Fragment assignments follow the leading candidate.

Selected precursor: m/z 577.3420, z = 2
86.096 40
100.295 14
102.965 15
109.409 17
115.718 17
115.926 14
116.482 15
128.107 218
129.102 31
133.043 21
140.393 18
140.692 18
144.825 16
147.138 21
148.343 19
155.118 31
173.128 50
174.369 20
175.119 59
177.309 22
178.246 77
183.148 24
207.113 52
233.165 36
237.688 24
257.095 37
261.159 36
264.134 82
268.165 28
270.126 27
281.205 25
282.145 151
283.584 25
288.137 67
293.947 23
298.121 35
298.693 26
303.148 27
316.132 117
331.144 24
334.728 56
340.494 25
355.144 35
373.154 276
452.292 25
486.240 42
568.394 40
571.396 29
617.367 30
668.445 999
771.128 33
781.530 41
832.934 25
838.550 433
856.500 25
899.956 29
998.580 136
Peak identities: 86.096 -> imm. L/I; 128.107 -> a1; 133.043 -> imm. C(cam); 175.119 -> y1; 268.165 -> GLP internal; 288.137 -> a2; 298.121 -> b2-H2O; 316.132 -> b2; 331.144 -> C(cam)GL internal; 334.728 -> y6++; 355.144 -> b3-H2O; 373.154 -> b3; 486.240 -> b4; 571.396 -> y5; 668.445 -> y6; 781.530 -> y7; 838.550 -> y8; 998.580 -> y9
First choice: (ac)-LC(cam)GLPGLILR - probable, 85%; alternatively something else - unlikely, 15%
Monoisotopic mass: 1152.6689 Da | Matched intensity: 68% | Cleavages seen: 6 of 9

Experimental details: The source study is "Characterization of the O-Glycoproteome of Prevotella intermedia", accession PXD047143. Sampled organism(s): Prevotella intermedia ATCC 25611 = DSM 20706. Conditions of this sample: strain: ATCC 25611. Proteins were digested with trypsin. Instrument for these spectra: Orbitrap Fusion Lumos.